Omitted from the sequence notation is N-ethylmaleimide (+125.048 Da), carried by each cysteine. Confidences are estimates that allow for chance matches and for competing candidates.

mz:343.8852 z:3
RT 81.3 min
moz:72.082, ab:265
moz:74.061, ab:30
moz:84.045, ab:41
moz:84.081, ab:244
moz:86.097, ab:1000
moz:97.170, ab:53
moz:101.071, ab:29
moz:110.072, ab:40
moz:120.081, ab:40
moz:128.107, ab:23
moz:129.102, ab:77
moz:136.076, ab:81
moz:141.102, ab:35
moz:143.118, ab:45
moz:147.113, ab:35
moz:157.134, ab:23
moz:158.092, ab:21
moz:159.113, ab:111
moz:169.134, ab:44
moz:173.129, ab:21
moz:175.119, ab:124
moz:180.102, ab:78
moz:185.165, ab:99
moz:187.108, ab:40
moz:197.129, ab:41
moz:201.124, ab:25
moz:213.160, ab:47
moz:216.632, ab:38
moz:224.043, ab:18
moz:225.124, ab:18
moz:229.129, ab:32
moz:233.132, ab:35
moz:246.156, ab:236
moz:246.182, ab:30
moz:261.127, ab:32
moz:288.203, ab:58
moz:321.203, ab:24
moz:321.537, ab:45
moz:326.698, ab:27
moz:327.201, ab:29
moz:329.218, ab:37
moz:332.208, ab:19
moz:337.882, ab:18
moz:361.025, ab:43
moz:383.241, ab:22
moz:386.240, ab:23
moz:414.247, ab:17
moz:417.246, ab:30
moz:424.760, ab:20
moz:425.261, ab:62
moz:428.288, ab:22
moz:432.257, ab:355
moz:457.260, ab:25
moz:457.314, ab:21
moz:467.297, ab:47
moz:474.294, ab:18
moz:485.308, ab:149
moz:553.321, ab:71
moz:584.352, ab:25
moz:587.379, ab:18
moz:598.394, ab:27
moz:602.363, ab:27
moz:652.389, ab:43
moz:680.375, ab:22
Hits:
1) KSLVGLSVAR | 99%
Mods: none | Molecular formula: C45H84N14O13 | Monoisotopic mass: 1028.6342 Da | Bonds covered: 6 of 9 | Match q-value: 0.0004 | Protein match: E3 ubiquitin-protein ligase hyd (hyd, P51592) | Protein positions: 979-988 | Species: Drosophila melanogaster | Measured neutral mass: 1028.634 Da | Stretches of unproven order: K1-L3, S7-V8
Fragment annotation:
* 86.097 = imm. L/I
* 432.257 = y4+
* 72.082 = imm. V
* 84.081 = imm. K-NH3
* 246.156 = y2+
* 485.308 = b5+
* 175.119 = y1+
* 159.113 = int. SV-CO
* 185.165 = int. LV-CO
* 213.160 = int. LV
* 467.297 = b5-H2O+
* 187.108 = int. SV
* 216.632 = y4++
* 329.218 = b3+
* 229.129 = y2-NH3+
* 598.394 = b6+
* 602.363 = y6+
* 584.352 = y6-H2O+
* 201.124 = int. SL
* 428.288 = b4+
* 173.129 = int. SL-CO
* 457.314 = a5+
* 158.092 = y1-NH3+
* 337.882 = precursor-H2O+++
* 414.247 = y4-H2O+

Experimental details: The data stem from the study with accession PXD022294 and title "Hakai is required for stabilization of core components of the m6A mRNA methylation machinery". The sample originates from Drosophila melanogaster. The sample: strain: S2R+; material: cells; genotype: control knockdown (lacZ dsRNA). Digest: trypsin. Peptides were fragmented with HCD and the spectra were recorded on Q Exactive Plus.